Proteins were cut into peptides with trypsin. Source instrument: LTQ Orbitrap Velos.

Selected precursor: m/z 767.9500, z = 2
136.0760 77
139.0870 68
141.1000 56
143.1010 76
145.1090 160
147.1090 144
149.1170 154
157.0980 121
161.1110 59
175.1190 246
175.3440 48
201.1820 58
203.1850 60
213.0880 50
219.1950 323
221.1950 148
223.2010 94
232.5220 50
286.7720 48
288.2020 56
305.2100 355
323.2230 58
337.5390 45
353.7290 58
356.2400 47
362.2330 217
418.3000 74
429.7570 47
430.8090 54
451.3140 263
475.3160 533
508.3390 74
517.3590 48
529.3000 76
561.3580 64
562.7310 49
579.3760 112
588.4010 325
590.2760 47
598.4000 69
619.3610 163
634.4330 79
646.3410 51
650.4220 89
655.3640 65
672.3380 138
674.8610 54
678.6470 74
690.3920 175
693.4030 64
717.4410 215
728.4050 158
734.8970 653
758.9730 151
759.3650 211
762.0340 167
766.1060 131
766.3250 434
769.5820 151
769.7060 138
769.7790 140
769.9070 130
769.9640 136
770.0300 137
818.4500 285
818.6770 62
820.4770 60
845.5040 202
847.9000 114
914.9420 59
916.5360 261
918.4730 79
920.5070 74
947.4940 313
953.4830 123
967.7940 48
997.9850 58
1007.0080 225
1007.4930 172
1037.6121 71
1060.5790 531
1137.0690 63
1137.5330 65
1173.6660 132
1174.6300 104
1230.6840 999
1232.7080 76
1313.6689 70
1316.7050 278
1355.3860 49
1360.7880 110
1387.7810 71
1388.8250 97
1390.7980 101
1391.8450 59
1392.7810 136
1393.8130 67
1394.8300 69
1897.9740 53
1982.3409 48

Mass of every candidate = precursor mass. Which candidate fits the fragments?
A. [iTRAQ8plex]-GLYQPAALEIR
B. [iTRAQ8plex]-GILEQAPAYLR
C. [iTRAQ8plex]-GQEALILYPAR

B, which is [iTRAQ8plex]-GILEQAPAYLR.

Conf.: 99%
Marked peaks: 475.3160 b2 | 1060.5790 y9 | 305.2100 tag ion | 588.4010 b3 | 947.4940 y8 | 818.4500 y7 | 916.5360 b6 | 175.1190 y1 | 362.2330 b1 | 717.4410 b4 | 845.5040 b5 | 690.3920 y6 | 619.3610 y5 | 1173.6660 y10 | 1360.7880 b10 | 136.0760 immonium Y | 288.2020 y2